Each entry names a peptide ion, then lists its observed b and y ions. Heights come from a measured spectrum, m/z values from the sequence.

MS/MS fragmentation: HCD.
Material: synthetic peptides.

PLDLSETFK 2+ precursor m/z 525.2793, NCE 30
<peaks>
147.113 <60> <y1>
211.144 <220> <b2>
294.181 <80> <y2>
326.171 <200> <b3>
395.229 <90> <y3>
439.255 <40> <b4>
524.271 <30> <y4>
526.287 <10> <b5>
611.304 <160> <y5>
655.330 <10> <b6>
724.388 <180> <y6>
756.377 <20> <b7>
839.415 <1000> <y7>
952.499 <540> <y8>
</peaks>

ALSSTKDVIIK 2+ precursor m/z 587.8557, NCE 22
<peaks>
185.128 <260> <b2>
260.197 <240> <y2>
272.160 <80> <b3>
359.193 <10> <b4>
373.281 <40> <y3>
452.279 <90> <y8 2+>
458.261 <20> <b9 2+>
460.240 <20> <b5>
472.349 <170> <y4>
495.795 <1000> <y9 2+>
514.803 <20> <b10 2+>
552.337 <190> <y10 2+>
703.362 <170> <b7>
715.471 <80> <y6>
802.430 <80> <b8>
816.519 <70> <y7>
903.551 <90> <y8>
915.515 <260> <b9>
990.583 <350> <y9>
1028.599 <210> <b10>
</peaks>

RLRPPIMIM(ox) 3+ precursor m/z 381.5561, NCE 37
<peaks>
166.053 <743> <y1>
213.650 <100> <b3 2+>
262.177 <186> <b4 2+>
270.192 <114> <b2>
279.137 <29> <y2>
310.703 <271> <b5 2+>
367.245 <1000> <b6 2+>
426.294 <71> <b3>
432.765 <771> <b7 2+>
489.307 <29> <b8 2+>
620.399 <43> <b5>
733.483 <157> <b6>
864.524 <114> <b7>
</peaks>

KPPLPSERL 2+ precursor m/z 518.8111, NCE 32
<peaks>
226.155 <90> <b2>
288.203 <20> <y2>
301.169 <30> <y5 2+>
406.237 <70> <y7 2+>
436.292 <20> <b4>
453.264 <10> <b8 2+>
454.764 <1000> <y8 2+>
601.330 <270> <y5>
714.414 <70> <y6>
811.467 <650> <y7>
908.520 <130> <y8>
</peaks>

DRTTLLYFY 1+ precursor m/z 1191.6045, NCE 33
<peaks>
272.135 <90> <b2>
329.150 <100> <y2>
373.183 <60> <b3>
474.231 <50> <b4>
492.213 <20> <y3>
587.315 <100> <b5>
700.399 <160> <b6>
819.429 <10> <y6>
863.462 <150> <b7>
1010.531 <180> <b8>
1076.578 <1000> <y8>
</peaks>

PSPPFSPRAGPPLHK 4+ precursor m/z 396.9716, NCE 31
<peaks>
147.113 <320> <y1>
185.092 <520> <b2>
282.145 <110> <b3>
284.172 <810> <y2>
296.184 <10> <y5 2+>
379.198 <380> <b4>
397.256 <270> <y3>
435.247 <240> <y12 3+>
467.598 <260> <y13 3+>
469.248 <130> <b9 2+>
486.791 <550> <y9 2+>
494.309 <600> <y4>
497.759 <770> <b10 2+>
526.266 <210> <b5>
530.307 <630> <y10 2+>
546.285 <50> <b11 2+>
591.361 <20> <y5>
603.841 <430> <y11 2+>
652.367 <1000> <y12 2+>
719.420 <20> <y7>
1059.606 <20> <y10>
</peaks>

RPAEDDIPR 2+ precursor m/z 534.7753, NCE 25
<peaks>
175.119 <60> <y1>
254.161 <80> <b2>
272.172 <100> <y2>
385.256 <1000> <y3>
454.241 <30> <b4>
456.725 <20> <y8 2+>
500.283 <320> <y4>
569.268 <340> <b5>
615.310 <30> <y5>
684.295 <1000> <b6>
797.379 <180> <b7>
815.389 <80> <y7>
894.432 <40> <b8>
912.442 <220> <y8>
</peaks>

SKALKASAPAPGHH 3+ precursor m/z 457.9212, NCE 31
<peaks>
156.077 <550> <y1>
216.134 <160> <b2>
224.109 <220> <y4 2+>
287.171 <70> <b3>
293.136 <100> <y2>
308.154 <340> <y6 2+>
343.672 <20> <y7 2+>
343.713 <20> <b7 2+>
350.157 <60> <y3>
379.232 <30> <b8 2+>
400.255 <90> <b4>
427.758 <60> <b9 2+>
447.210 <1000> <y4>
463.277 <40> <b10 2+>
486.754 <70> <y10 2+>
518.247 <180> <y5>
528.350 <20> <b5>
578.815 <130> <y12 2+>
599.388 <40> <b6>
615.300 <360> <y6>
686.337 <30> <y7>
757.457 <160> <b8>
773.369 <60> <y8>
844.406 <70> <y9>
925.547 <40> <b10>
1079.621 <20> <b12>
</peaks>

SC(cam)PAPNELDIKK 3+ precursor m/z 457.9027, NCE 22
<peaks>
147.113 <20> <y1>
248.070 <240> <b2>
388.292 <20> <y3>
478.774 <210> <y8 2+>
503.319 <10> <y4>
514.293 <30> <y9 2+>
562.819 <1000> <y10 2+>
956.541 <90> <y8>
</peaks>

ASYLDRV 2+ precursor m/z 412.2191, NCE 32
<peaks>
118.086 <140> <y1>
159.076 <190> <b2>
274.187 <340> <y2>
333.184 <40> <y5 2+>
389.214 <450> <y3>
502.298 <1000> <y4>
665.362 <760> <y5>
752.394 <330> <y6>
</peaks>

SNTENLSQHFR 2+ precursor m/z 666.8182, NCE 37
<peaks>
175.119 <310> <y1>
202.082 <520> <b2>
303.130 <150> <b3>
322.187 <320> <y2>
337.672 <20> <y5 2+>
394.214 <10> <y6 2+>
432.173 <20> <b4>
451.236 <30> <y7 2+>
459.246 <310> <y3>
515.757 <10> <y8 2+>
546.215 <30> <b5>
566.281 <30> <y9 2+>
587.305 <240> <y4>
659.299 <20> <b6>
674.337 <1000> <y5>
787.421 <400> <y6>
901.464 <670> <y7>
1030.506 <330> <y8>
1131.554 <220> <y9>
</peaks>

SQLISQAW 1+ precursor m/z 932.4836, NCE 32
<peaks>
205.097 <90> <y1>
216.098 <1000> <b2>
276.134 <140> <y2>
329.182 <980> <b3>
404.193 <40> <y3>
442.266 <160> <b4>
491.225 <40> <y4>
529.298 <70> <b5>
728.394 <90> <b7>
</peaks>

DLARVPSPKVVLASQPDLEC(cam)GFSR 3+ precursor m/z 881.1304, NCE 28
<peaks>
175.119 <44> <y1>
229.118 <44> <b2>
262.151 <22> <y2>
456.257 <89> <b4>
466.241 <22> <y4>
482.782 <89> <b9 2+>
532.317 <311> <b10 2+>
540.743 <133> <y9 2+>
555.325 <333> <b5>
581.851 <200> <b11 2+>
626.271 <67> <y5>
638.393 <111> <b12 2+>
652.378 <22> <b6>
673.911 <111> <b13 2+>
717.427 <44> <b14 2+>
739.410 <355> <b7>
755.314 <44> <y6>
781.457 <311> <b15 2+>
868.398 <111> <y7>
964.557 <89> <b9>
983.425 <44> <y8>
1063.626 <44> <b10>
1080.478 <1000> <y9>
1162.694 <22> <b11>
1208.536 <89> <y10>
1295.568 <200> <y11>
1366.606 <133> <y12>
1479.690 <22> <y13>
</peaks>

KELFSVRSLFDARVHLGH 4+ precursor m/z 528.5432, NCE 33
<peaks>
156.077 <1000> <y1>
213.098 <130> <y2>
258.145 <10> <b2>
326.182 <40> <y3>
354.210 <10> <b9 3+>
395.228 <550> <y7 2+>
463.241 <50> <y4>
474.269 <40> <b8 2+>
517.288 <10> <b13 3+>
580.981 <40> <y15 3+>
618.676 <100> <y16 3+>
652.699 <20> <b17 3+>
661.690 <120> <y17 3+>
661.859 <60> <b11 2+>
789.448 <10> <y7>
797.434 <10> <y14 2+>
870.968 <20> <y15 2+>
947.531 <20> <b8>
</peaks>